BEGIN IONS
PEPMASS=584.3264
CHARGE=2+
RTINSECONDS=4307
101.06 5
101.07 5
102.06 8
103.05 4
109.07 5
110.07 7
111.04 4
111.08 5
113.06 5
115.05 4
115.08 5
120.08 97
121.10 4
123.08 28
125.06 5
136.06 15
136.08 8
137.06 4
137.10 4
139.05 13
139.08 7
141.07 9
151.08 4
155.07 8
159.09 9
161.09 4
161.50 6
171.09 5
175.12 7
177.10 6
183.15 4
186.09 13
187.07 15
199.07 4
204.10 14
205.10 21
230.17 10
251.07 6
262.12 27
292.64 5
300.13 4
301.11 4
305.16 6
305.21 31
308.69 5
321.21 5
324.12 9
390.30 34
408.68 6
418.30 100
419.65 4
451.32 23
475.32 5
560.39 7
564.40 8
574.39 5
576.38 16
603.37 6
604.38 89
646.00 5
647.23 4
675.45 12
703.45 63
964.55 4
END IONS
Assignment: (tmtpro)-IWVFGGAN - 90%
PTMs: a TMTpro tag on the N-terminus; Chemical formula: C50[13C]7H83N11[15N]2O13; Calculated monoisotopic mass: 1166.6409 Da; Mass error: -2.3 ppm; Bond coverage: 4 of 7; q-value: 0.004; Termini: one end was not made by the enzyme
Ions assigned:
y1-H2O: 115.05
immonium F: 120.08
immonium W: 159.09
internal-FG-CO: 177.10
y2-H2O: 186.09
y2-NH3: 187.07
y2: 204.10
internal-FG: 205.10
internal-FGG: 262.12
y4-H2O: 300.13
y4-NH3: 301.11
whole tag: 305.21
a1: 390.30
b1: 418.30
a2: 576.38
b2: 604.38
a3: 675.45
b3: 703.45
b6: 964.55

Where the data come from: The sample analysed here came from Homo sapiens. Time-resolved IMPRINTS-CETSA was used to profile changes in protein thermal stability and abundance in HEK293 cells treated with urolithin. Cells from three biological replicates treated with DMSO or urolithin for 30 min, 2 h, 6 h and 12 h were heated and multiplexed with TMT16 labels, and each multiplex was fractionated before LC-MS. Sample conditions: strain: HEK293; material: cells; fraction: 2. The proteins had been digested by trypsin. Acquisition: HCD on Q Exactive.